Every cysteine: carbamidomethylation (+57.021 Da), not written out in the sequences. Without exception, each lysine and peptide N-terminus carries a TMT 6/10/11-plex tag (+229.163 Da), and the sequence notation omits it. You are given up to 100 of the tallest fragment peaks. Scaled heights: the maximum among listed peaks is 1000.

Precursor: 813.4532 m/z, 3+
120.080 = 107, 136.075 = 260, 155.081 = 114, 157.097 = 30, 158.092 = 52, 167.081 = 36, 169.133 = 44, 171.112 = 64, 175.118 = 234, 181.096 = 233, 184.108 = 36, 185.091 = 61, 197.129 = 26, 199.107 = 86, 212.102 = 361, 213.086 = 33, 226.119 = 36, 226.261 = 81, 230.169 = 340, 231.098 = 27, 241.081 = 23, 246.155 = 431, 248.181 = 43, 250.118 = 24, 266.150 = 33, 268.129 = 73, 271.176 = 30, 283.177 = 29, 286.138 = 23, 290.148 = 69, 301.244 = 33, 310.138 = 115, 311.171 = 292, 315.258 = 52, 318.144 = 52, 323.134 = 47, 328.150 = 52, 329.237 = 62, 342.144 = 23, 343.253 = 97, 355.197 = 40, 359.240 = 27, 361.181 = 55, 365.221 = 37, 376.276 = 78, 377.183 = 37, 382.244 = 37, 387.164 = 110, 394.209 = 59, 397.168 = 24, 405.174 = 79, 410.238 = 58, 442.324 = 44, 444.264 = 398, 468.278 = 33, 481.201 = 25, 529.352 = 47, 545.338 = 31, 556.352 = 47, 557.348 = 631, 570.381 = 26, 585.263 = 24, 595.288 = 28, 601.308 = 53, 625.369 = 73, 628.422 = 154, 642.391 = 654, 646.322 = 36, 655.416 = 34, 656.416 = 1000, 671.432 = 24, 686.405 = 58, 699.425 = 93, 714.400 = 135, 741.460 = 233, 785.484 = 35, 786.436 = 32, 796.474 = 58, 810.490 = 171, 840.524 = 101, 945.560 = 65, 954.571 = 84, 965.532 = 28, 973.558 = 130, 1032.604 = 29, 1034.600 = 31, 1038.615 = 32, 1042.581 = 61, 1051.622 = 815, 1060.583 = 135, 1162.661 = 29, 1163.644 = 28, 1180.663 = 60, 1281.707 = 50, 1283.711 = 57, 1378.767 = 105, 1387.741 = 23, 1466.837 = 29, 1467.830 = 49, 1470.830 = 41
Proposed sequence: VDLVPGYSPTEPNVVPVSALR
How sure: 99%
Mods: only the fixed ones
Formula: C108[13C]4H181N26[15N]O33
Backbone bonds with an ion: 17 of 20
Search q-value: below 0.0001
Protein: Putative GTP-binding protein 6 (GTPBP6, O43824)
Protein positions: 420-440
Labelled peaks: immonium Y (136.08); int. PG (155.08); int. SP-CO (157.10); y1-NH3 (158.09); int. SP-H2O (167.08); int. VP-CO (169.13); int. PT-CO (171.11); y1 (175.12); int. PT-H2O (181.10); int. PN-CO (184.11); int. SP (185.09); int. VP (197.13); int. PT (199.11); int. PN (212.10); int. TE-H2O (213.09); cleaved tag (230.17); int. TE (231.10); int. SPT-H2O (268.13); y2-NH3 (271.18); int. SPT (286.14); a1 (301.24); int. PTE-H2O (310.14); int. PNV (311.17); int. PGY (318.14); int. PTE (328.15); b1 (329.24); int. PVSA (355.20); y3 (359.24); int. PGYS (405.17); int. PNVV (410.24); b2 (444.26); int. PVSAL (468.28); a3 (529.35); y5 (545.34); b3 (557.35); y6-NH3 (625.37); a4 (628.42); y6 (642.39); b4 (656.42); y7 (741.46); b6 (810.49); y8 (840.52); a7 (945.56); y9 (954.57); b7 (973.56); y10-NH3 (1034.60); b8-H2O (1042.58); y10 (1051.62); b8 (1060.58); y11-H2O (1162.66); y11-NH3 (1163.64); y11 (1180.66); y12 (1281.71); y13 (1378.77)

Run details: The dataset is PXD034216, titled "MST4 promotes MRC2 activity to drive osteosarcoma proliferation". The biological material was derived from Homo sapiens. Conditions of this sample: strain: SaOS-2; material: osteosarcoma cells; tmt mix: MST4 overexpression and empty vector control, three replicates each. The peptides result from digestion with trypsin. Fragmentation: HCD; instrument: Orbitrap Fusion.